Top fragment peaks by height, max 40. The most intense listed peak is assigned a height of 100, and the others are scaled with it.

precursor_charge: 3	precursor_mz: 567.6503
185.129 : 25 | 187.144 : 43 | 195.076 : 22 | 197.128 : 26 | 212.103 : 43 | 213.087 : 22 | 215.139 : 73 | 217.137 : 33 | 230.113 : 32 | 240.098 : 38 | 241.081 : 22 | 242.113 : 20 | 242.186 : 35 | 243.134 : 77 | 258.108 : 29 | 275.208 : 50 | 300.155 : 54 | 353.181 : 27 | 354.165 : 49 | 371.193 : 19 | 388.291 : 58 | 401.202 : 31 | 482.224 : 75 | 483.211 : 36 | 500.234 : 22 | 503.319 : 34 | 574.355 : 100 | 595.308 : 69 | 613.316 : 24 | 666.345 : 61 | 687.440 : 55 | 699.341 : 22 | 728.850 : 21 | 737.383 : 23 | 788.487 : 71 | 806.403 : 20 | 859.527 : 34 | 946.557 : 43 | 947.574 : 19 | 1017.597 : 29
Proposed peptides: {"QELELAASATLADLKK": "confident, 99%"}
Formula: C74H129N19O26
Explained intensity: 86%
Cleavages seen: 13 of 15
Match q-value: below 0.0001
From protein: 3-oxo-5-alpha-steroid 4-dehydrogenase (LMXM_25_1770, E9AXQ9)
Location: 15-30
Species: Leishmania mexicana
Measured neutral mass: 1699.929 Da
Annotation:
int LA 185.129
int TL-CO 187.144
int TL-H2O 197.128
int TL 215.139
a(2) 230.113
b(2)-H2O 240.098
b(2)-NH3 241.081
int LK 242.186
int EL 243.134
b(2) 258.108
y(2) 275.208
int LAD 300.155
b(3)-H2O 353.181
b(3)-NH3 354.165
b(3) 371.193
y(3) 388.291
int TLAD 401.202
b(4)-H2O 482.224
b(4)-NH3 483.211
b(4) 500.234
y(4) 503.319
y(5) 574.355
b(5)-H2O 595.308
b(5) 613.316
b(6)-H2O 666.345
y(6) 687.440
b(7)-H2O 737.383
y(7) 788.487
y(8) 859.527
y(9) 946.557
y(10) 1017.597

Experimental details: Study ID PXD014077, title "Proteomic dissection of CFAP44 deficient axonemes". Organism of origin: Leishmania mexicana MHOM/GT/2001/U1103. Promastigotes extracted with 1% octylglucoside, then 1M NaCl; flagellar skeletons purified by sucrose gradient centrifugation; FASP tryptic digestion; LC-MS/MS on Q Exactive; label-free quantitation (SINQ). The sample: strain: MHOM/GT/2001/U1103 Cas9 T7; material: flagellar skeletons (axonemes) of promastigotes; genotype: parental (Cas9 T7); extract: detergent- and salt-insoluble flagellar skeleton fraction. Cleaved with trypsin. Instrument: Q Exactive, HCD.